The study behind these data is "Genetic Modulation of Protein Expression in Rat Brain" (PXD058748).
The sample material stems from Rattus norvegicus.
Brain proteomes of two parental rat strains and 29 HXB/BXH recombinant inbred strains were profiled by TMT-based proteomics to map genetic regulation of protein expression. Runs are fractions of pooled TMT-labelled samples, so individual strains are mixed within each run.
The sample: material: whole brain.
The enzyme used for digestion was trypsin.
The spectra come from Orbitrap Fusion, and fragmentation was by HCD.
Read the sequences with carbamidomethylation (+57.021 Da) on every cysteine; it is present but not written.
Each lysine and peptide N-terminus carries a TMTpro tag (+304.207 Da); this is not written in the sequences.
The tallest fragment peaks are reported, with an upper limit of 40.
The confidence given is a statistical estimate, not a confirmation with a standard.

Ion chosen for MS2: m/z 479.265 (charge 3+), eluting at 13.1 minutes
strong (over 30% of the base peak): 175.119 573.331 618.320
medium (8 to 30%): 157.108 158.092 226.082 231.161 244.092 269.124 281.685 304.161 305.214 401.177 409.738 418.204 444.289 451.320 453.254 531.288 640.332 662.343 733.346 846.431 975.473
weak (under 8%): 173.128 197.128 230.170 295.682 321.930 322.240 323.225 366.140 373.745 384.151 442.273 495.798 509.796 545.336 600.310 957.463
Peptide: REIDSLNER
Match probability: 99%
Molecular formula: C53[13C]7H103N17[15N]2O21; Theoretical neutral mass: 1434.7751 Da; Share of listed intensity explained: 73%; Species: Rattus norvegicus
Matched peaks:
y1	175.119
y2	304.161
y3	418.204
y4	531.288
y5	618.320
y6	733.346
y7	846.431
y8	975.473
b1^2	231.161
b2^2	295.682
b4^2	409.738
b5^2	453.254
b6^2	509.796
y1-H2O	157.108
y1-NH3	158.092
y3-NH3	401.177
y5-H2O	600.310
y8-H2O	957.463
b2-NH3	573.331
internal NE-H2O	226.082
internal NE	244.092
intact tag	305.214